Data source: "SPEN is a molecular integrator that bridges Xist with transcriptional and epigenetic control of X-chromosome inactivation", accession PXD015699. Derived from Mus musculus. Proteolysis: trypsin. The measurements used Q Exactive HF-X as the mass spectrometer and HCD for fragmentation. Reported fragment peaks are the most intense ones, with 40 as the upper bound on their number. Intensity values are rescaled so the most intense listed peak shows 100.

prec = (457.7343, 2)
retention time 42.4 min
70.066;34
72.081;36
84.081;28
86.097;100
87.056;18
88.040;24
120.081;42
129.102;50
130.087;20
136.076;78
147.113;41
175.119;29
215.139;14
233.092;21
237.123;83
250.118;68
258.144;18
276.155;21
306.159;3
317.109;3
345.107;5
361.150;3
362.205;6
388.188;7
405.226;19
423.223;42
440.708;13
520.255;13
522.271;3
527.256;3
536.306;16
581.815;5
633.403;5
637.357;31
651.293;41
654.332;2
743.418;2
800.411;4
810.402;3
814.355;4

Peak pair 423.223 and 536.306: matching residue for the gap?
The gap equals 113.083 and corresponds to leucine or isoleucine (L/I), which has a residue mass of 113.084.

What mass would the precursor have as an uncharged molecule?
The expression (m/z − 1.00728) × 2 evaluates to 913.454 Da.

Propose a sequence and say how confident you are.
NYTIFEK [99%]

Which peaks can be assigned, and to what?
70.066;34 [unassigned]
72.081;36 [unassigned]
84.081;28 [immonium K-NH3]
86.097;100 [immonium L/I]
87.056;18 [a1]
88.040;24 [unassigned]
120.081;42 [immonium F]
129.102;50 [y1-H2O]
130.087;20 [y1-NH3]
136.076;78 [immonium Y]
147.113;41 [y1]
175.119;29 [unassigned]
215.139;14 [int(TI)]
233.092;21 [unassigned]
237.123;83 [unassigned]
250.118;68 [a2]
258.144;18 [y2-H2O]
276.155;21 [y2]
306.159;3 [unassigned]
317.109;3 [unassigned]
345.107;5 [unassigned]
361.150;3 [b3-H2O]
362.205;6 [int(TIF)]
388.188;7 [unassigned]
405.226;19 [unassigned]
423.223;42 [y3]
440.708;13 [unassigned]
520.255;13 [unassigned]
522.271;3 [unassigned]
527.256;3 [unassigned]
536.306;16 [y4]
581.815;5 [unassigned]
633.403;5 [unassigned]
637.357;31 [y5]
651.293;41 [unassigned]
654.332;2 [unassigned]
743.418;2 [unassigned]
800.411;4 [y6]
810.402;3 [unassigned]
814.355;4 [unassigned]
Likely co-fragmented peptide: TYMDVMR [z=2] - y1 175.12, y2 306.16, y3 405.23, y4 520.26, y5 651.29, y6 814.36